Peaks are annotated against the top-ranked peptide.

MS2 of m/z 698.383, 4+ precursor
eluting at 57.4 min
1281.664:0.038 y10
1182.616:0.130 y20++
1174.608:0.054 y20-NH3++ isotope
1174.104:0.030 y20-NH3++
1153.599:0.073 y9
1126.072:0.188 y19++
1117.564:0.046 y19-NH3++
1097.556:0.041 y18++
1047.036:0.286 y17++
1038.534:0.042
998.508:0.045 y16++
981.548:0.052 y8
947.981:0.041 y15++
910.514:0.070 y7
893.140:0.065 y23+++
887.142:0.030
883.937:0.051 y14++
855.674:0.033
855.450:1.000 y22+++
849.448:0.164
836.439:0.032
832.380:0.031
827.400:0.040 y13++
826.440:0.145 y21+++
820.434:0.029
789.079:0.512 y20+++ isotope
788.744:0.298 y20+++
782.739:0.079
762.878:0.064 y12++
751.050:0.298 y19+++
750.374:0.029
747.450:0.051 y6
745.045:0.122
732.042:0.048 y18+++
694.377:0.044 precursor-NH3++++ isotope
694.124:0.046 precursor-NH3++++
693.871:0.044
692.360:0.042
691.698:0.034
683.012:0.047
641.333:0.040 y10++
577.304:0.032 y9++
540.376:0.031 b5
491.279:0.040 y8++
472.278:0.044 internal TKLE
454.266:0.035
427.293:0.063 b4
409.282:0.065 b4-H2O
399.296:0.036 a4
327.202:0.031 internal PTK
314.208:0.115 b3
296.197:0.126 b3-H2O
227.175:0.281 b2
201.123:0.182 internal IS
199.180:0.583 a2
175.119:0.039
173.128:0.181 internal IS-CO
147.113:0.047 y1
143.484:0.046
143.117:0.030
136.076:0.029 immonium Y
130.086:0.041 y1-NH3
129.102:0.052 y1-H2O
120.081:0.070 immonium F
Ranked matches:
1. IISILGTPTKLENEQD[Carbamidomethyl]AYSRPLFK	high
Matched intensity: 87%; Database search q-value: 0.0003; Residues the ladder does not order: N13-E14, S19-F23

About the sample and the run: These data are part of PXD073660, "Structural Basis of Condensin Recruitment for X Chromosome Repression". Source species: Caenorhabditis elegans. Sample details: treatment: BS3 cross-linking; dose: 0.5 mM BS3; extract: in-gel trypsin digest of cross-linked bands. Enzymatic digestion was performed using trypsin. The mass spectrometer was Orbitrap Ascend.